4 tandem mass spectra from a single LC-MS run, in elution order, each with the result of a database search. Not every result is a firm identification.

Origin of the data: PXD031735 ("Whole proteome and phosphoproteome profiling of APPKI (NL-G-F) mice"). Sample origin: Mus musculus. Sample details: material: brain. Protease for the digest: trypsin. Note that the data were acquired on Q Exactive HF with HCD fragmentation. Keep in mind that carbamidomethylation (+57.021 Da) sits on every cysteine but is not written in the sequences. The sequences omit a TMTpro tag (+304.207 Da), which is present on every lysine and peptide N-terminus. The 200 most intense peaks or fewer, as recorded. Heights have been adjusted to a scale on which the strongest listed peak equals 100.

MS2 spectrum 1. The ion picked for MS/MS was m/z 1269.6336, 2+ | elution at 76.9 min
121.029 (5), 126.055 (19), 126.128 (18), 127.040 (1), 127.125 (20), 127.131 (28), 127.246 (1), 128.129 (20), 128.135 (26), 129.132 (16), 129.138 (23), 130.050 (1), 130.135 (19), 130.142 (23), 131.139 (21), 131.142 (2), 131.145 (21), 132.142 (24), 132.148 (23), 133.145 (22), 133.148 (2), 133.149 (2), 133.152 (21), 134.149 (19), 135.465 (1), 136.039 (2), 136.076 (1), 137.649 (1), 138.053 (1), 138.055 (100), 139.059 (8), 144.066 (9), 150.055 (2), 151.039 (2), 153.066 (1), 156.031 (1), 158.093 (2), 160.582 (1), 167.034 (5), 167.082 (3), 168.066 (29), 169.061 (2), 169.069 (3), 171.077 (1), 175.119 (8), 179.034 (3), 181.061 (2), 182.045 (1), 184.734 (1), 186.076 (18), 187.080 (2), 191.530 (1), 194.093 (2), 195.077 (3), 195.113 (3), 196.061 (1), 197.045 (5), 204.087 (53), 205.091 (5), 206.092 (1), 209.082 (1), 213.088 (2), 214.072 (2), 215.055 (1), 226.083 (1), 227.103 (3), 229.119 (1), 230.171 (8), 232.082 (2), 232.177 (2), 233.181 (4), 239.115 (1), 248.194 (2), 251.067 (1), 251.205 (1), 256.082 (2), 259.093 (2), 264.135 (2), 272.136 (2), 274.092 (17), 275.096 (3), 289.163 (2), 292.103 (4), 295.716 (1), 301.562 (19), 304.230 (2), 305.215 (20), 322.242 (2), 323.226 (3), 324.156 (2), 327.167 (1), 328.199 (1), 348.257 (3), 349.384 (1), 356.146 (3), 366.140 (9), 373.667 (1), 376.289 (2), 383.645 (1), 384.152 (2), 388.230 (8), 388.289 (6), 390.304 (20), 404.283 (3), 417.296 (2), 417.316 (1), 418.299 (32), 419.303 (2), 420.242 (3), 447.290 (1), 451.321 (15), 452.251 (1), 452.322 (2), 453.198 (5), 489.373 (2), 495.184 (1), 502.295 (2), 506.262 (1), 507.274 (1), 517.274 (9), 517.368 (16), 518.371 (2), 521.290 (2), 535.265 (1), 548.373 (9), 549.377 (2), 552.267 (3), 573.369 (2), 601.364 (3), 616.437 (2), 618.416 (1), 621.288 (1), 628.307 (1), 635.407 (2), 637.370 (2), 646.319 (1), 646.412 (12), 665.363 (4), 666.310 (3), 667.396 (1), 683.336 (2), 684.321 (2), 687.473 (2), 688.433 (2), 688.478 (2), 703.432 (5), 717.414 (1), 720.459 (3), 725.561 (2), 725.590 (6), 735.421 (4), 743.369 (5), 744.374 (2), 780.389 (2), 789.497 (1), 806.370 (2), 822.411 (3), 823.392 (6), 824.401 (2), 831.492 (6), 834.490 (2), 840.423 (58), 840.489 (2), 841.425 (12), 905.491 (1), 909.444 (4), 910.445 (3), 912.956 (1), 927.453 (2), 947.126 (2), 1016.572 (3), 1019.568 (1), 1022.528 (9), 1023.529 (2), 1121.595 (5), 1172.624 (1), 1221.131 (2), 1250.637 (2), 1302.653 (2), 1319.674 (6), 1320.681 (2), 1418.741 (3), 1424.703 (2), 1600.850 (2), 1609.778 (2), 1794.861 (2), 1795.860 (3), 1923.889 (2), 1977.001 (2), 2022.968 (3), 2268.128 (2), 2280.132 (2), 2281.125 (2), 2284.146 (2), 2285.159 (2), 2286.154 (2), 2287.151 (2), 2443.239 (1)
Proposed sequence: IVEGQGQSSEVIS[Phospho]PPEEVNR
Conf.: very likely
Lower-ranked matches: n/a
Ion assignments: tag reporter = 126.128; tag reporter = 127.125; tag reporter = 127.131; tag reporter = 128.129; tag reporter = 128.135; tag reporter = 129.132; tag reporter = 129.138; tag reporter = 130.135; tag reporter = 130.142; tag reporter = 131.139; tag reporter = 131.142; tag reporter = 131.145; tag reporter = 132.142; tag reporter = 132.148; tag reporter = 133.145; tag reporter = 133.148; tag reporter = 133.149; tag reporter = 133.152; tag reporter = 134.149; y1-NH3 = 158.093; y1 = 175.119; y2-NH3 = 272.136; y2 = 289.163; whole tag = 305.215; int(PPE) = 324.156; int(PEE) = 356.146; y3 = 388.230; a1 = 390.304; b1 = 418.299; b1 M+1 = 419.303; int(PPEE) = 453.198; a2 = 489.373; y4 = 517.274; b2 = 517.368; b2 M+1 = 518.371; int(PPEEV) = 552.267; a3 = 618.416; y5-H2O = 628.307; y5 = 646.319; b3 = 646.412; int(PPEEVN) = 666.310; b4 = 703.432; y6 = 743.369; y6 M+1 = 744.374; y7-H2O = 822.411; y7-NH3 = 823.392; y7-NH3 M+1 = 824.401; b5 = 831.492; y7 = 840.423; y7 M+1 = 841.425; y8-H3PO4 = 909.444; y8-H3PO4 M+1 = 910.445; b7 = 1016.572; y9-H3PO4 = 1022.528; y9-H3PO4 M+1 = 1023.529; y10-H3PO4 = 1121.595; b9-H2O = 1172.624; y11-H3PO4 = 1250.637; b10-NH3 = 1302.653; b10 = 1319.674; b10 M+1 = 1320.681; b11 = 1418.741; y13-H3PO4 = 1424.703; b13-H3PO4 = 1600.850; y15-H3PO4 = 1609.778; y17-H3PO4 = 1794.861; y17-H3PO4 M+1 = 1795.860; y19-H3PO4 = 2022.968

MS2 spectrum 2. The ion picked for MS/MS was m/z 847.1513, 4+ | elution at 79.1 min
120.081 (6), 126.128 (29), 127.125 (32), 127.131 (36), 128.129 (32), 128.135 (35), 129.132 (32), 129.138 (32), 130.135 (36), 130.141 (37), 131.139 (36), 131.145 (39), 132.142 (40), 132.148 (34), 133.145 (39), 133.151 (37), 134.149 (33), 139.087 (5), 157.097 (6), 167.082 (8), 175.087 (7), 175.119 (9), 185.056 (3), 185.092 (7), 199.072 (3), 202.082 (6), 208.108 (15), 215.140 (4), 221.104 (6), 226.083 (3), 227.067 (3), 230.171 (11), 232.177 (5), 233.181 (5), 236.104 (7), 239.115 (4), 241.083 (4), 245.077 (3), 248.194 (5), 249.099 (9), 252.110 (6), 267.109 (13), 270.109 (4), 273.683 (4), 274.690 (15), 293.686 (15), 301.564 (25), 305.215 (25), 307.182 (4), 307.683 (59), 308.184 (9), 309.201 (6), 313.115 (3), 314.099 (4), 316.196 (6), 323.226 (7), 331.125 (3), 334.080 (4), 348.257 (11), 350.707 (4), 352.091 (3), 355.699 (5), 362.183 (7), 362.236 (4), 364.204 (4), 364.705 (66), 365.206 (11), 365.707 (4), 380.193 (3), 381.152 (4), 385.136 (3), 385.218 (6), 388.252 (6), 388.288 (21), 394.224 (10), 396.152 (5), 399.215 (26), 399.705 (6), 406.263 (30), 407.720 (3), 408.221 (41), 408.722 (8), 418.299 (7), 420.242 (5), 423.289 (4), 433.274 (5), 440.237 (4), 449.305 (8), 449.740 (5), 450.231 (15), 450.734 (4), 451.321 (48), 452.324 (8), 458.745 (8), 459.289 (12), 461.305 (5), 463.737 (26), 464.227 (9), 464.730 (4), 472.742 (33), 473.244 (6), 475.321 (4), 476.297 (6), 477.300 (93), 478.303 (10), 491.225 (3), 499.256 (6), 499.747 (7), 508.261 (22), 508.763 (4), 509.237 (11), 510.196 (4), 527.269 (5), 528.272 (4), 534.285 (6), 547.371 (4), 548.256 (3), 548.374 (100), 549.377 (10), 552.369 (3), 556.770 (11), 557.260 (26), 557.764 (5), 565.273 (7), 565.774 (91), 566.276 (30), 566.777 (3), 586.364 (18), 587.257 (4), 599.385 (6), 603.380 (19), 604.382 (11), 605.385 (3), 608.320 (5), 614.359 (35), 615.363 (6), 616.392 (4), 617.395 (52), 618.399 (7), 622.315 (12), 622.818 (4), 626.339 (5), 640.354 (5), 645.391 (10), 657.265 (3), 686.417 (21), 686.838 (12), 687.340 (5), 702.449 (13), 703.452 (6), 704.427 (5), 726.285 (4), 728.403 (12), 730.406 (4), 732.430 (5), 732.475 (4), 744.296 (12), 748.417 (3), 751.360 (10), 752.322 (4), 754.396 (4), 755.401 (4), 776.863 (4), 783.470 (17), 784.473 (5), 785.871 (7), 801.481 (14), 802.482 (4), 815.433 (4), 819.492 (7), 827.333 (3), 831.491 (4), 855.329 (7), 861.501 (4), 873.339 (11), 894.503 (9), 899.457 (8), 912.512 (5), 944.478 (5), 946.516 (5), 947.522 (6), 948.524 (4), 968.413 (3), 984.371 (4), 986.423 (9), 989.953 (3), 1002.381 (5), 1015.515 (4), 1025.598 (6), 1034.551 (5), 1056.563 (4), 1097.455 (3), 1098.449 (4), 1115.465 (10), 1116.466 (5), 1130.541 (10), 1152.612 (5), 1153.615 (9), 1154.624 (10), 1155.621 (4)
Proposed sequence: TAHNSEADLEESFNEHELEPSS[Phospho]PK
Conf.: near certain
Lower-ranked matches: n/a
Ion assignments: imm. F = 120.081; tag reporter = 126.128; tag reporter = 127.125; tag reporter = 127.131; tag reporter = 128.129; tag reporter = 128.135; tag reporter = 129.132; tag reporter = 129.138; tag reporter = 130.135; tag reporter = 130.141; tag reporter = 131.139; tag reporter = 131.145; tag reporter = 132.142; tag reporter = 132.148; tag reporter = 133.145; tag reporter = 133.151; tag reporter = 134.149; int(PS-CO) = 157.097; int(PS-H2O) = 167.082; int(PS) = 185.092; int(NS) = 202.082; int(EH-CO) = 239.115; int(EH-H2O) = 249.099; int(HN) = 252.110; int(EH) = 267.109; y2 2+ = 274.690; whole tag = 305.215; b3 2+ = 307.683; b3 2+ M+1 = 308.184; y3-H3PO4 2+ = 309.201; int(NSE-H2O) = 313.115; int(NSE) = 331.125; int(PSS[Phospho]-H2O) = 334.080; int(PSS[Phospho]) = 352.091; b4-H2O 2+ = 355.699; int(HEL-H2O) = 362.183; b4 2+ = 364.705; b4 2+ M+1 = 365.206; b4 2+ M+2 = 365.707; int(HEL) = 380.193; int(NEH) = 381.152; int(EHE) = 396.152; b5-H2O 2+ = 399.215; b5-NH3 2+ = 399.705; b1 = 406.263; b5 2+ = 408.221; b5 2+ M+1 = 408.722; a2 = 449.305; y5 2+ = 450.231; y5 2+ M+1 = 450.734; y1 = 451.321; y1 M+1 = 452.324; b2-H2O = 459.289; b6-H2O 2+ = 463.737; b6-NH3 2+ = 464.227; b6-NH3 2+ M+1 = 464.730; b6 2+ = 472.742; b6 2+ M+1 = 473.244; b2 = 477.300; b2 M+1 = 478.303; b7-H2O 2+ = 499.256; b7-NH3 2+ = 499.747; b7 2+ = 508.261; b7 2+ M+1 = 508.763; int(EHEL) = 509.237; int(NEHE) = 510.196; y2 = 548.374; y2 M+1 = 549.377; b8-H2O 2+ = 556.770; b8-NH3 2+ = 557.260; b8-NH3 2+ M+1 = 557.764; b8 2+ = 565.774; b8 2+ M+1 = 566.276; b8 2+ M+2 = 566.777; a3 = 586.364; b3 = 614.359; b3 M+1 = 615.363; y3-H3PO4 = 617.395; y3-H3PO4 M+1 = 618.399; b9 2+ = 622.315; b9 2+ M+1 = 622.818; b10 2+ = 686.838; b10 2+ M+1 = 687.340; y4-H3PO4 = 704.427; b4 = 728.403; b11 2+ = 751.360; b12-H2O 2+ = 785.871; y5-H3PO4 = 801.481; y5-H3PO4 M+1 = 802.482; b5 = 815.433; y5 = 899.457; b6 = 944.478; b15 2+ = 989.953; b7 = 1015.515; b8 = 1130.541

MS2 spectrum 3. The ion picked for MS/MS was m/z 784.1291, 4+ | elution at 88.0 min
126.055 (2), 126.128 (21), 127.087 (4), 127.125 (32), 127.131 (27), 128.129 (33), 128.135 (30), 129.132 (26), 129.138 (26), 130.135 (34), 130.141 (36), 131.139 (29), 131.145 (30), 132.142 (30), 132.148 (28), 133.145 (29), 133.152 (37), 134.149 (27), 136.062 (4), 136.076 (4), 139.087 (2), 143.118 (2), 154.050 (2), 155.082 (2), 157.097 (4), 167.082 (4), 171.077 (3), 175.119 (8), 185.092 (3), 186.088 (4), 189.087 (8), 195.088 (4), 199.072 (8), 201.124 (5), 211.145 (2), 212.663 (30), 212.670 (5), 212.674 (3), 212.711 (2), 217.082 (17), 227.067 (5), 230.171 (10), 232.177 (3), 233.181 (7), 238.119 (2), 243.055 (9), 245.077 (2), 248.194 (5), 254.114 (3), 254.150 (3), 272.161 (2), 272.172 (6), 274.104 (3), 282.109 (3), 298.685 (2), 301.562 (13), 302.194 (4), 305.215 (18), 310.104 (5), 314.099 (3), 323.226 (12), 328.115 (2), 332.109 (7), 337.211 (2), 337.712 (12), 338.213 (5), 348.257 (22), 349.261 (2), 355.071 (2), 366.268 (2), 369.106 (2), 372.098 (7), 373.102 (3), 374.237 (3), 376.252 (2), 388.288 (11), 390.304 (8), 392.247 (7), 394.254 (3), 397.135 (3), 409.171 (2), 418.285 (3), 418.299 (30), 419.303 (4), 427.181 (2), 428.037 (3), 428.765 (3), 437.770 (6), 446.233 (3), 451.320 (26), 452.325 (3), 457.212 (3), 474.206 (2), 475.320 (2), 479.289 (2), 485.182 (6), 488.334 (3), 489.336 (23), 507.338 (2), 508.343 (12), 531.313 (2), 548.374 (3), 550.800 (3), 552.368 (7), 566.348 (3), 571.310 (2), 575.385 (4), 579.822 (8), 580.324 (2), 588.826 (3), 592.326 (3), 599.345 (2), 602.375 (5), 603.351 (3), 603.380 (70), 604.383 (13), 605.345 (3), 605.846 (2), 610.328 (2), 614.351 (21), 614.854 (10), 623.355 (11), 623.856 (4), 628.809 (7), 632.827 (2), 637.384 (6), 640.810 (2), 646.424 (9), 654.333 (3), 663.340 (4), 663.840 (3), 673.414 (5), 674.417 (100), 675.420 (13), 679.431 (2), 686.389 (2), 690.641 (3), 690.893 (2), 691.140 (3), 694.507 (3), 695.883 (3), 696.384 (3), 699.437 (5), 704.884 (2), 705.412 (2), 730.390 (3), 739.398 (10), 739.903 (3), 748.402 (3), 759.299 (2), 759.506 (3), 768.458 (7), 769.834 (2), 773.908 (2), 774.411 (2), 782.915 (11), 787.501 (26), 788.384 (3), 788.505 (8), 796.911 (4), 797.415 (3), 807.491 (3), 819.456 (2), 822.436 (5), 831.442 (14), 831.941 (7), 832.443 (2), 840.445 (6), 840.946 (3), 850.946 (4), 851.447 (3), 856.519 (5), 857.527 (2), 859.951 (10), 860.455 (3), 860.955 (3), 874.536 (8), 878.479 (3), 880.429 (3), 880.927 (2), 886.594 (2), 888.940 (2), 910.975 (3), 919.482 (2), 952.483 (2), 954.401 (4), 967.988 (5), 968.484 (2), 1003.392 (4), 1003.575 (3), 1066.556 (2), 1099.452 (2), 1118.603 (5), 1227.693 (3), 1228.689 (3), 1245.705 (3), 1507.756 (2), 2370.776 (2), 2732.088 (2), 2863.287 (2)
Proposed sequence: LANALSEDTGPSSY[Phospho]PSHRS[Phospho]FTK
Conf.: long shot
Lower-ranked matches: LANALSEDTGPSS[Phospho]YPSHRS[Phospho]FTK (long shot); LANALSEDTGPS[Phospho]SYPSHRS[Phospho]FTK (long shot); LANALSEDT[Phospho]GPSSYPSHRS[Phospho]FTK (long shot)
The doubt is over which residue is modified.
Ion assignments for the first candidate: tag reporter = 126.128; int(GP-CO) = 127.087; tag reporter = 127.125; tag reporter = 127.131; tag reporter = 128.129; tag reporter = 128.135; tag reporter = 129.132; tag reporter = 129.138; tag reporter = 130.135; tag reporter = 130.141; tag reporter = 131.139; tag reporter = 131.145; tag reporter = 132.142; tag reporter = 132.148; tag reporter = 133.145; tag reporter = 133.152; tag reporter = 134.149; imm. Y = 136.076; int(GP) = 155.082; int(PS-CO) = 157.097; int(PS-H2O) = 167.082; int(PS) = 185.092; int(AN) = 186.088; int(SE-CO) = 189.087; int(SE-H2O) = 199.072; int(LS) = 201.124; int(SE) = 217.082; int(ED-H2O) = 227.067; int(ED) = 245.077; int(ALS-H2O) = 254.150; int(ALS) = 272.161; int(DTG) = 274.104; whole tag = 305.215; int(SED-H2O) = 314.099; int(SED) = 332.109; a1 = 390.304; b1 = 418.299; b1 M+1 = 419.303; y1 = 451.320; y1 M+1 = 452.325; b2 = 489.336; y6-H3PO4 2+ = 531.313; y2 = 552.368; a3 = 575.385; b3 = 603.380; b3 M+1 = 604.383; y8-H3PO4 2+ = 623.355; y8-H3PO4 2+ M+1 = 623.856; a4 = 646.424; y8-H2O 2+ = 663.340; y8-H2O 2+ M+1 = 663.840; b4 = 674.417; b4 M+1 = 675.420; y3 = 699.437; a5 = 759.506; y4-H3PO4 = 768.458; b5 = 787.501; y10-H3PO4 2+ = 788.384; b5 M+1 = 788.505; b6-H2O = 856.519; b6-H2O M+1 = 857.527; b6 = 874.536; y12-H3PO4 2+ = 880.429; y12-H3PO4 2+ M+1 = 880.927; b7 = 1003.575; b8 = 1118.603; y8-H3PO4 = 1245.705

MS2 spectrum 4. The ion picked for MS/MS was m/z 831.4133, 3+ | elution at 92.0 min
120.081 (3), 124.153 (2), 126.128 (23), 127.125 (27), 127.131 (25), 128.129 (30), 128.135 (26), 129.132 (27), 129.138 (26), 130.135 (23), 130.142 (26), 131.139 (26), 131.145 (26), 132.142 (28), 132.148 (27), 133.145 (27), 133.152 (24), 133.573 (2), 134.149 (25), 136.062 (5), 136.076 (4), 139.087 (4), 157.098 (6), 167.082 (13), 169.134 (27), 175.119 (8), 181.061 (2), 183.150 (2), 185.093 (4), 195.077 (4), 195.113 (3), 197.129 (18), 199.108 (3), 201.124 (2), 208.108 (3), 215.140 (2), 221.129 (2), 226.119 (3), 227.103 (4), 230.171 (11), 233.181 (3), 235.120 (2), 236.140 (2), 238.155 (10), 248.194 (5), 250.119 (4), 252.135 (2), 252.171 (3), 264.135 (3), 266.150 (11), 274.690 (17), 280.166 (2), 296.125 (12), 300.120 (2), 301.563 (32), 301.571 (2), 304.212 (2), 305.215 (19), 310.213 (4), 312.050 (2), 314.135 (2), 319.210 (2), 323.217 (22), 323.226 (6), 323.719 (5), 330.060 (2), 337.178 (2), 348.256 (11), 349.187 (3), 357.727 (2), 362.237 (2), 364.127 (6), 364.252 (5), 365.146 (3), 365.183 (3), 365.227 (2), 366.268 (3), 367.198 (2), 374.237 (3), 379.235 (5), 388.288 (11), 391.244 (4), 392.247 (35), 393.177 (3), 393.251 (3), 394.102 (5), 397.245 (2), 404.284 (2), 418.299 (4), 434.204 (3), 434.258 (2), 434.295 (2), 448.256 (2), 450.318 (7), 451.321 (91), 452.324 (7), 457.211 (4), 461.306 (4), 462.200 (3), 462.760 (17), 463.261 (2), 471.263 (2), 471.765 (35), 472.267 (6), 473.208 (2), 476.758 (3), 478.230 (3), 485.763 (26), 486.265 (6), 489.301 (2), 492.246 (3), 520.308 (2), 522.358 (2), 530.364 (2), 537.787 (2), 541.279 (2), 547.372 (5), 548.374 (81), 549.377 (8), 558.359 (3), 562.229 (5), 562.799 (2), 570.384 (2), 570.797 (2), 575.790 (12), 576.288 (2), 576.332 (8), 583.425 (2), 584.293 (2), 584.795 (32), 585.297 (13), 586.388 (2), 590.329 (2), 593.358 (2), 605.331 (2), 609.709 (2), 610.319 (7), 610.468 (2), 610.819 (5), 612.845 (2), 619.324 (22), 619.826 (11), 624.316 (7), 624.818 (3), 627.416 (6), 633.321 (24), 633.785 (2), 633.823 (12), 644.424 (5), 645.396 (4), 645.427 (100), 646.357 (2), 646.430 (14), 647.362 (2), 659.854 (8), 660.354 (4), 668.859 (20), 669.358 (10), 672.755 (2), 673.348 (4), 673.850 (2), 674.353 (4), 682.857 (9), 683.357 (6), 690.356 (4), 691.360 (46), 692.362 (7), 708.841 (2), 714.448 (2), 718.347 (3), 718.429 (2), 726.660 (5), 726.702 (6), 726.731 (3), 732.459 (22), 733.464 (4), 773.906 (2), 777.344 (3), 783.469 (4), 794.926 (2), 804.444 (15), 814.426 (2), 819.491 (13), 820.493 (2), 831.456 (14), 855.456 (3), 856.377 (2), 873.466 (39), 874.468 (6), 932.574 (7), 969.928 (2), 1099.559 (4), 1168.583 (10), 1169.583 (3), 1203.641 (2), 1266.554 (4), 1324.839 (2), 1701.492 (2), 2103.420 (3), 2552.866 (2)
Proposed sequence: SPSDLS[Phospho]PES[Phospho]PVLSSPPK
Conf.: near certain
Lower-ranked matches: n/a
Ion assignments: tag reporter = 126.128; tag reporter = 127.125; tag reporter = 127.131; tag reporter = 128.129; tag reporter = 128.135; tag reporter = 129.132; tag reporter = 129.138; tag reporter = 130.135; tag reporter = 130.142; tag reporter = 131.139; tag reporter = 131.145; tag reporter = 132.142; tag reporter = 132.148; tag reporter = 133.145; tag reporter = 133.152; tag reporter = 134.149; int(PS-CO) = 157.098; int(PS-H2O) = 167.082; int(PV-CO) = 169.134; int(PS) = 185.093; int(PP) = 195.113; int(PV) = 197.129; int(PE-CO) = 199.108; int(LS) = 201.124; int(PE) = 227.103; y2 2+ = 274.690; int(PSD) = 300.120; whole tag = 305.215; int(PVL) = 310.213; y3 2+ = 323.217; y3 2+ M+1 = 323.719; y4-H2O 2+ = 357.727; int(S[Phospho]PV) = 364.127; a1 = 364.252; b1 = 392.247; b1 M+1 = 393.251; int(S[Phospho]PE) = 394.102; int(PVLS) = 397.245; y1-NH3 = 434.295; y1 = 451.321; y1 M+1 = 452.324; a2 = 461.306; b2 = 489.301; y2-H2O = 530.364; y2 = 548.374; y2 M+1 = 549.377; b3 = 576.332; y3-H2O = 627.416; y3 = 645.427; y3 M+1 = 646.430; b4-H2O = 673.348; b4 = 691.360; b4 M+1 = 692.362; y4-H2O = 714.448; y4 = 732.459; y4 M+1 = 733.464; b5 = 804.444; y5 = 819.491; y5 M+1 = 820.493; b6-H3PO4 = 873.466; b6-H3PO4 M+1 = 874.468; y6 = 932.574; b8-H3PO4 = 1099.559; b9-H3PO4 = 1266.554